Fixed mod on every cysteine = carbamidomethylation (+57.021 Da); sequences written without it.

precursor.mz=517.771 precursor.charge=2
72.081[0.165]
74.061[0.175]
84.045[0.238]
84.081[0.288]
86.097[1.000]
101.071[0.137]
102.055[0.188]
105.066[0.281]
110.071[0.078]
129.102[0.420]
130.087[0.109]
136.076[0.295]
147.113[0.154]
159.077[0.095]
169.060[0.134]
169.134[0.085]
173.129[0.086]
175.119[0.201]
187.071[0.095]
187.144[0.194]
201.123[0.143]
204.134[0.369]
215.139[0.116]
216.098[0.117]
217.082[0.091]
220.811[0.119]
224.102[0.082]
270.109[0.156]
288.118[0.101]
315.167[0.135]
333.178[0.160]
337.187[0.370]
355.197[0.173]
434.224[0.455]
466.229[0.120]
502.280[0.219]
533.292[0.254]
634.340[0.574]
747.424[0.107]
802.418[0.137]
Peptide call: EGTITVTEGK
Probability: 0.99
Mods: none
Monoisotopic mass: 1033.5292 Da
Share of listed intensity explained: 70%
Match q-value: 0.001
Species: Plasmodium falciparum
Fragment assignments: 147.113: y1, 204.134: y2, 333.178: y3, 434.224: y4, 533.292: y5, 634.340: y6, 747.424: y7, 187.071: b2, 288.118: b3, 129.102: y1-18, 130.087: y1-17, 315.167: y3-18, 169.060: b2-18, 270.109: b3-18, 102.055: a1, 159.077: a2, 173.129: internal TV-28, 187.144: internal TI-28, 201.123: internal TV, 215.139: internal TI, 72.081: Imm-V, 74.061: Imm-T, 84.045: Imm-E-18, 84.081: Imm-K-17, 86.097: Imm-L/I

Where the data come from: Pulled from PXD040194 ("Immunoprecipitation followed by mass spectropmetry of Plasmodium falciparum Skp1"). Sample source (organism): Plasmodium falciparum 3D7. The peptides result from digestion with trypsin. Setup: Q Exactive HF, HCD.